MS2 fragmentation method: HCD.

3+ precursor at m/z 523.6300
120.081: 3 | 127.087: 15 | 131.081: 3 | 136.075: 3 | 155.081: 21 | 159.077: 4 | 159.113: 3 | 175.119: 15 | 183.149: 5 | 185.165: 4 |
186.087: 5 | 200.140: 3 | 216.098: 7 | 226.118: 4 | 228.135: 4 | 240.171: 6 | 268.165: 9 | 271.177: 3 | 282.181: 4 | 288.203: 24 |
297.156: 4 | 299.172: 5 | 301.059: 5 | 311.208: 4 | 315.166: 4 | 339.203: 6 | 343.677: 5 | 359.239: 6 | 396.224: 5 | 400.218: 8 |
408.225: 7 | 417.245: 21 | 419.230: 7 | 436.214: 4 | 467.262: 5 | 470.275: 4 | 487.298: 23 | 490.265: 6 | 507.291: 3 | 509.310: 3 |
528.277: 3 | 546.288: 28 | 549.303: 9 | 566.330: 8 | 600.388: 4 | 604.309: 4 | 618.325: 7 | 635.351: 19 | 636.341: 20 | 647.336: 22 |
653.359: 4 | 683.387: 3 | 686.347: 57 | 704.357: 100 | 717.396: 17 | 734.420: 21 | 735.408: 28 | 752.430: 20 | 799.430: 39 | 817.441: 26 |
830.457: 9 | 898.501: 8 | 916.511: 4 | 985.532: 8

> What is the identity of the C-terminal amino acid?
Arginine [R].

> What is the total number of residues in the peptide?
15 amino acid residues.

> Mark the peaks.
ion	m/z
a2	127.087
internal-GT-28	131.081
b2	155.081
internal-GT	159.077
y1	175.119
internal-AN	186.087
internal-NL-28	200.140
internal-NL	228.135
a3	240.171
b3	268.165
y2-17	271.177
internal-PIA	282.181
y2	288.203
internal-IAN	299.172
a4	311.208
y5-18^2	315.166
b4	339.203
y6-18^2	343.677
internal-PIAN	396.224
y3-17	400.218
y3	417.245
b5-17	436.214
internal-PIANL	509.310
y4-18	528.277
y4	546.288
b6-17	549.303
b6	566.330
b7-18	635.351
b7-17	636.341
y5	647.336
b7	653.359
y6-18	686.347
y6	704.357
b8-18	734.420
b8-17	735.408
b8	752.430
y7-18	799.430
y7	817.441
y8-18	898.501
y8	916.511
y9-18	985.532

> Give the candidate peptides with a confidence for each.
{"GPIANLSVLGTEELR": "90%"}

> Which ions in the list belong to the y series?
y1, y2, y3, y4, y5, y6, y7 and y8.